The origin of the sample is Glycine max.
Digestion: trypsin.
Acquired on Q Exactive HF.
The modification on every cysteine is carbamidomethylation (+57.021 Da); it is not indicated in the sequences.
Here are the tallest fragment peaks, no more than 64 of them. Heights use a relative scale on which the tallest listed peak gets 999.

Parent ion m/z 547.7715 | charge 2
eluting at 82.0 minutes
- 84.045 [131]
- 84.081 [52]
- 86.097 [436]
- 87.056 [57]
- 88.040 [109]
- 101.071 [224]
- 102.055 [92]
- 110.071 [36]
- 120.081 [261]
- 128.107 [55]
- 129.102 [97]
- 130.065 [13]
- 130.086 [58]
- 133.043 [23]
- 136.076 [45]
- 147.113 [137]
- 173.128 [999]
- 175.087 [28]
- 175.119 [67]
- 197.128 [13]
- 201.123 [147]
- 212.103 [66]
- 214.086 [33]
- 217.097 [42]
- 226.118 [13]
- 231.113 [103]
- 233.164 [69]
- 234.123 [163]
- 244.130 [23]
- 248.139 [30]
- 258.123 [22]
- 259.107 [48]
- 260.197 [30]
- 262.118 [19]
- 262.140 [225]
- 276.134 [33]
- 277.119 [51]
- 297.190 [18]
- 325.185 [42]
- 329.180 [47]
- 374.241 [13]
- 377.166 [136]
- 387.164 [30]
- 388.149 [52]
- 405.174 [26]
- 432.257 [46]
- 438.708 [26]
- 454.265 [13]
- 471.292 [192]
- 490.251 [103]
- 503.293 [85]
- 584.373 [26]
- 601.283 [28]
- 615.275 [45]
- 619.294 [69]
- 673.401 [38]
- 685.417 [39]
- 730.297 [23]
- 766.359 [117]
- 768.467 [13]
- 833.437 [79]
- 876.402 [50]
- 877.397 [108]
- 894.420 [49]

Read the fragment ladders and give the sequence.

Taking the precursor at m/z 547.7715 with its charge of 2+, we get a neutral mass of 1093.528 Da.

y series, read from the C-terminus, starting from water plus a proton (19.018):
y1 147.113: +128.095 = K
y2 262.140: +115.027 = D
y3 377.166: +115.026 = D
y4 490.251: +113.085 = L/I
y5 619.294: +129.043 = E
y6 766.359: +147.065 = F
y7 894.420: +128.061 = Q
From the last y ion up to MH+: 200.12 = a gap that could be L/I + S, or T + V

b series, N-terminal residue first, counted from a proton (1.007):
b2 201.123: +200.116 = a gap that could be L/I + S, or T + V
b3 329.180: +128.057 = Q

That gives [200.116 Da]QFELDDK; these steps do not settle the rest. L is written for L/I.

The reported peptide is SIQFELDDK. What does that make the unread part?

Gap 200.116 -> SI (200.116)
Calculated mass 1093.529 Da; observed 1093.528 Da.

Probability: 99%
Fragment assignments: 84.045 -> Imm-E-H2O, 84.081 -> Imm-K-NH3, 86.097 -> Imm-L/I, 88.040 -> Imm-D, 101.071 -> Imm-Q, 102.055 -> Imm-E, 120.081 -> Imm-F, 129.102 -> y1-H2O+, 130.086 -> y1-NH3+, 147.113 -> y1+, 173.128 -> a2+, 201.123 -> b2+, 244.130 -> y2-H2O+, 248.139 -> int. QF-CO, 259.107 -> int. FE-H2O, 262.140 -> y2+, 276.134 -> int. QF, 277.119 -> int. FE, 329.180 -> b3+, 377.166 -> y3+, 387.164 -> int. QFE-H2O, 405.174 -> int. QFE, 438.708 -> y7-H2O++, 490.251 -> y4+, 601.283 -> y5-H2O+, 619.294 -> y5+, 766.359 -> y6+, 876.402 -> y7-H2O+, 877.397 -> y7-NH3+, 894.420 -> y7+